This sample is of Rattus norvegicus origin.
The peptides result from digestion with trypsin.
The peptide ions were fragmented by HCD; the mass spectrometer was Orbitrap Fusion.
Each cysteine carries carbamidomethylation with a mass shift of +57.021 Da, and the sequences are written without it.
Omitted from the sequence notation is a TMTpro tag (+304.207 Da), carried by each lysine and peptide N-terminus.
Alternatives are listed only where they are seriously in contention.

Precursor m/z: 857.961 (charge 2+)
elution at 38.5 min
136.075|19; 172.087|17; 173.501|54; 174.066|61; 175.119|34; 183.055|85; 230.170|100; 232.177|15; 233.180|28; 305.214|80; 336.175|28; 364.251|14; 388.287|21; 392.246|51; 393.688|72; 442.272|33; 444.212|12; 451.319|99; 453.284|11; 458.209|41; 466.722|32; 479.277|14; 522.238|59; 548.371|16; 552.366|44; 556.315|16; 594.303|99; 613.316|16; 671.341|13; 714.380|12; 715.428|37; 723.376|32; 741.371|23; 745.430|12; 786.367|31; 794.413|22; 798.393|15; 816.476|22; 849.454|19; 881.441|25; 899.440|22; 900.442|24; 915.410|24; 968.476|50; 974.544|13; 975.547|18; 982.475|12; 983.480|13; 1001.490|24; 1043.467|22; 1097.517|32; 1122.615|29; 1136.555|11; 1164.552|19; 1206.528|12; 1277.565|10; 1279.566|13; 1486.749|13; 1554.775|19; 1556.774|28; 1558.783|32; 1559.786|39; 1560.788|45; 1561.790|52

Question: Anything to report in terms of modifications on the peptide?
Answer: No modifications to list.

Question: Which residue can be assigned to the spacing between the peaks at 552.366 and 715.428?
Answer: Subtraction gives 163.062, which matches the residue mass of tyrosine (Y) (163.063).

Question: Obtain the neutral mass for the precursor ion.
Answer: 1713.907 Da, i.e. (m/z − 1.00728) × 2.

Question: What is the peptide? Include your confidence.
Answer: SSDFGTTYTK
Confidence: 99%

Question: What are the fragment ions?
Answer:
594.30: b3
451.32: y1
305.21: cleaved tag
392.25: b1
552.37: y2
715.43: y3
900.44: b6+i
741.37: b4
816.48: y4
899.44: b6
136.08: imm(Y)
798.39: b5
364.25: a1
479.28: b2
983.48: b7-H2O+i
974.54: y6
982.48: b7-H2O

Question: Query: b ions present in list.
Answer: b1, b2, b3, b4, b5 and b6.

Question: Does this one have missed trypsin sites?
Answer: Zero missed sites.

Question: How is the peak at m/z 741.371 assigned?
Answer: Assignment for m/z 741.371: b4, i.e. the first 4 residues (SSDF), charge 1+.